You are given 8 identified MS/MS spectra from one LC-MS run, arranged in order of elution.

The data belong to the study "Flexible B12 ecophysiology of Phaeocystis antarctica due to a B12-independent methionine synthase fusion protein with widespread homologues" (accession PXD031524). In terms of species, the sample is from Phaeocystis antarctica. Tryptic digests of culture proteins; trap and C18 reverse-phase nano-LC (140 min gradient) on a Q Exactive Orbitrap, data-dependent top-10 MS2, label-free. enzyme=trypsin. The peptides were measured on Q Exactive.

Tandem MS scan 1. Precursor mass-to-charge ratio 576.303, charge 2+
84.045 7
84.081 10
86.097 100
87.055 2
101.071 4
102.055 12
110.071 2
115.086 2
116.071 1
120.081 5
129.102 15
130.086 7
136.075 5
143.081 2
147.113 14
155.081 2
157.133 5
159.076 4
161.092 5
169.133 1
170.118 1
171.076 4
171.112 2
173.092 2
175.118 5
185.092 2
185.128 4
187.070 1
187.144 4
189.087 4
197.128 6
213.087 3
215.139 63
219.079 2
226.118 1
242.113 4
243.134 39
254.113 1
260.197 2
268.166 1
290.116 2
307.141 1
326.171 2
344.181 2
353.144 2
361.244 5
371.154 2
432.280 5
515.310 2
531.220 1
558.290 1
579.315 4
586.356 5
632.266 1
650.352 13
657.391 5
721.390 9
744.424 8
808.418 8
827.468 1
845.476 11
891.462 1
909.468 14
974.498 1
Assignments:
  84.045 Imm-E-H2O
  84.081 Imm-K-NH3
  86.097 Imm-L/I
  102.055 Imm-E
  115.086 internal AA-CO
  129.102 y1-H2O
  130.086 y1-NH3
  143.081 internal AA
  147.113 y1
  155.081 internal AT-H2O
  159.076 internal SA
  161.092 internal TS-CO
  171.076 internal TS-H2O
  173.092 internal AT
  189.087 internal TS
  215.139 a2
  219.079 internal AM(+15.99)
  243.134 b2
  260.197 y2
  290.116 internal AAM(+15.99)
  326.171 b3-H2O
  344.181 b3
  361.244 y3
  432.280 y4
  579.315 y5
  586.356 y6-CH4SO
  650.352 y6
  657.391 y7-CH4SO
  721.390 y7
  744.424 y8-CH4SO
  808.418 y8
  845.476 y9-CH4SO
  891.462 y9-H2O
  909.468 y9
Suggested sequence: LETSAAM(+15.99)ATIK [99%]

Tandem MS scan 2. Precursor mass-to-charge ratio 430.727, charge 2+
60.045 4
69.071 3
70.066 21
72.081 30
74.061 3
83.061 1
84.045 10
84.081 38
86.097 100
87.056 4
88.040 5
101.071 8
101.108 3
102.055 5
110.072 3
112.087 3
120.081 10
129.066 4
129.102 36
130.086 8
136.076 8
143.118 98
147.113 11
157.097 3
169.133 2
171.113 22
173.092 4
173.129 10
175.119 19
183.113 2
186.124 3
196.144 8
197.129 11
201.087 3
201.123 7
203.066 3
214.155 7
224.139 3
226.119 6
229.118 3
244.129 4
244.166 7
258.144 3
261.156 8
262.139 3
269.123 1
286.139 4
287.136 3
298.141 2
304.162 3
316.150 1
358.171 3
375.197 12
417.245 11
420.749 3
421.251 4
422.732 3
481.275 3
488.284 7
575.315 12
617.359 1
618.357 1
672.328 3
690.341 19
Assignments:
  60.045 Imm-S
  84.045 Imm-E-H2O
  86.097 Imm-L/I
  88.040 Imm-D
  102.055 Imm-E
  112.087 Imm-R-NH3
  143.118 a2
  171.113 b2
  173.092 internal AE-CO
  173.129 internal SL-CO
  175.119 y1
  183.113 internal SL-H2O
  201.087 internal AE
  201.123 internal SL
  203.066 internal DS
  229.118 internal LD
  258.144 a3
  286.139 b3
  287.136 y2-NH3
  298.141 internal LDS-H2O
  304.162 y2
  316.150 internal LDS
  358.171 y3-NH3
  375.197 y3
  488.284 y4
  575.315 y5
  672.328 y6-H2O
  690.341 y6
Suggested sequence: GLDSLAER [99%]

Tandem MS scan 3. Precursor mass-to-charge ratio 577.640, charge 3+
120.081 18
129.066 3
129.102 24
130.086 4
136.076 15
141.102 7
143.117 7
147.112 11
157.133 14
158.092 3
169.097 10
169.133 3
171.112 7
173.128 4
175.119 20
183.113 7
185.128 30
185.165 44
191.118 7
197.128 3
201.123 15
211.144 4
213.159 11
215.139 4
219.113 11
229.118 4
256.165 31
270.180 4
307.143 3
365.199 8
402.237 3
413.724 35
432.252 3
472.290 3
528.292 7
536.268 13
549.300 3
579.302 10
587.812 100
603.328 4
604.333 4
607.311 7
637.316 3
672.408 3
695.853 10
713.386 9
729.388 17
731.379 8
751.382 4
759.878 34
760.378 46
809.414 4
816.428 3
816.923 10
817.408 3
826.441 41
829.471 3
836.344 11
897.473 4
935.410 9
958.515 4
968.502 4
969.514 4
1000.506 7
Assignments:
  158.092 y1-NH3
  175.119 y1
  185.165 a2
  213.159 b2
  270.180 b3
  579.302 y11-NH3²⁺
  587.812 y11²⁺
  695.853 y13²⁺
  731.379 y14²⁺
  759.878 y15²⁺
  760.378 y15²⁺ iso1
  816.428 y16²⁺
  817.408 y7-NH3
  826.441 b9
  897.473 b10
Suggested sequence: VLGATDPATAESSSLRR [99%]

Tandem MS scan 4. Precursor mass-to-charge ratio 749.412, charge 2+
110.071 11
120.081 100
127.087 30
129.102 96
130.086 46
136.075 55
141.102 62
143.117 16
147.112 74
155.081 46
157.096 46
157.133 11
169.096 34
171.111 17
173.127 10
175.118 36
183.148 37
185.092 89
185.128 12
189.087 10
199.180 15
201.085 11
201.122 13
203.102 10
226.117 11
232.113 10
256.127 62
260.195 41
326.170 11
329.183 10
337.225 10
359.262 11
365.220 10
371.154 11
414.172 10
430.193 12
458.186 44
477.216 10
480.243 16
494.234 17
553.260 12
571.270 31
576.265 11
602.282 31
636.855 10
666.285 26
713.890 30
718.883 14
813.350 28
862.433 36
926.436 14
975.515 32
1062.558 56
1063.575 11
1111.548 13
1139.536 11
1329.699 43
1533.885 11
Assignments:
  129.102 y1-H2O
  130.086 y1-NH3
  141.102 a2
  147.112 y1
  169.096 b2
  226.117 b3
  260.195 y2
  326.170 internal PID
  359.262 y3
  480.243 internal PGPID
  636.855 y12²⁺
  713.890 y14²⁺
  1062.558 y10
  1139.536 b12
Suggested sequence: APGPIDTESTGIVIK [99%]

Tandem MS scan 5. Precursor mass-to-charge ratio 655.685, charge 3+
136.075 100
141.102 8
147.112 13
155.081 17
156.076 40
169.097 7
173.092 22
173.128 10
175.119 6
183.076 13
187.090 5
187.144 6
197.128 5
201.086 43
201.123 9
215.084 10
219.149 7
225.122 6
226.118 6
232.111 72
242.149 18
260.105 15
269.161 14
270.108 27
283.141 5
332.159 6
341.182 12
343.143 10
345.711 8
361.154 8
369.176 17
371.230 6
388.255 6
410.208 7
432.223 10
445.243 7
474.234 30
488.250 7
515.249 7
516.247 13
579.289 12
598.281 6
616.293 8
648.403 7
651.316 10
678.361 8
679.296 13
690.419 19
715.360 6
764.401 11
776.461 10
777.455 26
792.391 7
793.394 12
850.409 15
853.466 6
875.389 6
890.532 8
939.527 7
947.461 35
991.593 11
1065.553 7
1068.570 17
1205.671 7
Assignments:
  147.112 y1
  232.111 a2
  260.105 b2
  332.159 internal PSF
  343.143 b3-H2O
  345.711 y6²⁺
  361.154 b3
  445.243 internal PSFL
  690.419 y6
  777.455 y7
  853.466 y16²⁺
  875.389 b8
  890.532 y8
  991.593 y9
  1205.671 y11
Suggested sequence: C(+57.02)VTVGDKDVTISPSFLVK [99%]

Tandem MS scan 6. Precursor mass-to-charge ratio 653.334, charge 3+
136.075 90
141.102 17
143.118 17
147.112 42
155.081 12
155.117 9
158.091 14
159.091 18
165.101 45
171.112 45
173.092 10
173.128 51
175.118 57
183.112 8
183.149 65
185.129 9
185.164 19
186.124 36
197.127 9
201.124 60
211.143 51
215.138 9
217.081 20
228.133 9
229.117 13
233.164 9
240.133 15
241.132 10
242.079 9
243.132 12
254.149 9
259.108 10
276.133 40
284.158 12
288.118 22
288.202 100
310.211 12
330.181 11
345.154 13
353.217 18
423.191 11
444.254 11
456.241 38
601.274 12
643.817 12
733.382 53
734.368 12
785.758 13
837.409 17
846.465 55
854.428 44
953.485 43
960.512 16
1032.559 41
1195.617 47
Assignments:
  136.075 Imm-Y
  158.091 y1-NH3
  175.118 y1
  259.108 b2-NH3
  276.133 b2
  288.118 internal SEA
  288.202 y2
  345.154 b3-H2O
  733.382 y6
  846.465 y7
  1032.559 y9
  1195.617 y10
Suggested sequence: FQSISEAYSVLSDKDLR [90%]

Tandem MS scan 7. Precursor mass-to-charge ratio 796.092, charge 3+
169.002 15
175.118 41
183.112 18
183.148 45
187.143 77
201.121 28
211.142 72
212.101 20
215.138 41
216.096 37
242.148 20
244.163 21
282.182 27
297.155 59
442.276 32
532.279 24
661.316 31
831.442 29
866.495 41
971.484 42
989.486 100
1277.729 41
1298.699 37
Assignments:
  175.118 y1
  183.148 internal PL-CO
  211.142 internal PL
  216.096 b2
  297.155 b3-H2O
  532.279 y5
  661.316 y6
  831.442 y8
  971.484 y10-H2O
  989.486 y10
  1298.699 b12
Suggested sequence: QSVPLLYSEAPLVGTGLEGQTAR [90%]

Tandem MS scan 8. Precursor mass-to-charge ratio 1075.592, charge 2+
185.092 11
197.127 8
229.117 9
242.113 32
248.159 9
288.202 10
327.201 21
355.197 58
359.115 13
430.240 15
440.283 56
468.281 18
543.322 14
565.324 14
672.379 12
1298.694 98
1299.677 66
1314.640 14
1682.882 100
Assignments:
  185.092 internal PS
  242.113 internal PSG
  327.201 a4
  355.197 b4
  430.240 y4
  440.283 a5
  468.281 b5
  543.322 y5
  1298.694 y12
  1682.882 y16
Suggested sequence: LPSGLPSSLPSLESIELPTGR [90%]